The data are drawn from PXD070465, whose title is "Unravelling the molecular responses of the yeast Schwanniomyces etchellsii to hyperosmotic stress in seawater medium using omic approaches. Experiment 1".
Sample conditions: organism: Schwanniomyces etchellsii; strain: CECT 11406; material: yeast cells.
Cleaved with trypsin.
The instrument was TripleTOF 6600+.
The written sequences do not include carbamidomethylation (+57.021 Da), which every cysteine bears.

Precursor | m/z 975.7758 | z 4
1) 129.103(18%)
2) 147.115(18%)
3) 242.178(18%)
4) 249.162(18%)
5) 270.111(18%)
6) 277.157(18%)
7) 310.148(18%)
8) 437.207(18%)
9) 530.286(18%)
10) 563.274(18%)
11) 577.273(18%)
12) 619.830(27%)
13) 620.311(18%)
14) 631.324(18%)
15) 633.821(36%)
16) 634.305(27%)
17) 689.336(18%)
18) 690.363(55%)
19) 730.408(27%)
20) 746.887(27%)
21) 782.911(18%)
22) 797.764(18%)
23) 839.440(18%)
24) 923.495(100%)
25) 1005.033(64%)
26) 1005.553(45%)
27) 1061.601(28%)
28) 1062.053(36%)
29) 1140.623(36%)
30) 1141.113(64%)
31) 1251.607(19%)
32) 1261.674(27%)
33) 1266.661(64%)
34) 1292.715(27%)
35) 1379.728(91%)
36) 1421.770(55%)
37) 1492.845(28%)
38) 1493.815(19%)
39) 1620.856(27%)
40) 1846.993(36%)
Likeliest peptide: IKPAHGQEIEYLLQGTLYPDVIESISFKGPSQTIK (high)
Elemental formula: C179H283N43O54; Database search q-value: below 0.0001; Precursor neutral mass: 3899.074 Da; Residues the ladder does not order: I1-Y11, T16-L17, P19-I22, S24-S26, F27-K28, G29-I34
Fragment ions:
y1-H2O: 129.103
y1: 147.115
b11 2+: 633.821
b12 2+: 690.363
y7: 730.408
b15 2+: 839.440
y17 2+: 923.495
y18 2+: 1005.033
y9: 1005.553
y21 2+: 1140.623
b11: 1266.661
y12: 1292.715
b12: 1379.728
y13: 1421.770
b13: 1492.845
b14: 1620.856